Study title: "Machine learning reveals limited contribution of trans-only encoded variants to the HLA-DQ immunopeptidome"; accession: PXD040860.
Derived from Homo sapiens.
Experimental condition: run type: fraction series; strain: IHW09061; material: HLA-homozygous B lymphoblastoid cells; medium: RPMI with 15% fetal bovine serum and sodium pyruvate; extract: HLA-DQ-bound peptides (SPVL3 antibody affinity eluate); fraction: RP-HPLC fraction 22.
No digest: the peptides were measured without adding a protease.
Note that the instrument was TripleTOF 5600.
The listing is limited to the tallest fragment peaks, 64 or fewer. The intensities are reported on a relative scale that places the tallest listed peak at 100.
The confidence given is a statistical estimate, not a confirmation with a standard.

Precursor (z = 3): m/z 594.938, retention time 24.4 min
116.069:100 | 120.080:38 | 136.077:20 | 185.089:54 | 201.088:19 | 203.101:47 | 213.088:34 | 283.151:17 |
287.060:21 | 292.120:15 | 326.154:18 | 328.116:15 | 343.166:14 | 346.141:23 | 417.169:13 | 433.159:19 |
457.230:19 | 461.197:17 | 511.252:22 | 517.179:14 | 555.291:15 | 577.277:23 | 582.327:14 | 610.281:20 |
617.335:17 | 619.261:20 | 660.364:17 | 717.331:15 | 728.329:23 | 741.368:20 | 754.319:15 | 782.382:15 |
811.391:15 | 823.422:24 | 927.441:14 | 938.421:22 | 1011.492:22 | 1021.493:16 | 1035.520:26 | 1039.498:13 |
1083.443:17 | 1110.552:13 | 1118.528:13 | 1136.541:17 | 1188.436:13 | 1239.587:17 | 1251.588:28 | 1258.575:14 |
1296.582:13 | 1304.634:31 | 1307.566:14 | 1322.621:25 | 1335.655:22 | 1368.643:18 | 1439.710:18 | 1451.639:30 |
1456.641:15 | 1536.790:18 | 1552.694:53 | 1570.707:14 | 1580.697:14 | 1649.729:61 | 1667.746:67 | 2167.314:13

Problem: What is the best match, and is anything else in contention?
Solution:
1. DPPMTKAFFDTAEESP, 99%

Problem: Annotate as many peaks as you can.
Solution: {"116.069": "y(1)", "203.101": "y(2)", "461.197": "y(4)", "1570.707": "y(14)", "213.088": "b(2)", "741.368": "b(7)", "1035.520": "b(9)", "1251.588": "b(11)", "1322.621": "b(12)", "1451.639": "b(13)", "1580.697": "b(14)", "1667.746": "b(15)", "1456.641": "y(13)-NH3", "728.329": "y(13)-H2O^2+", "1552.694": "y(14)-H2O", "292.120": "b(3)-H2O", "1304.634": "b(12)-H2O", "717.331": "b(13)-H2O^2+", "1649.729": "b(15)-H2O", "185.089": "a(2)", "201.088": "internal-AE", "326.154": "internal-PPM", "417.169": "internal-DTAE", "120.080": "Imm-F"}

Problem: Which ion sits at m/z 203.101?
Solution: You are looking at y(2) at m/z 203.101, which corresponds to the last 2 residues (SP), charge 1+.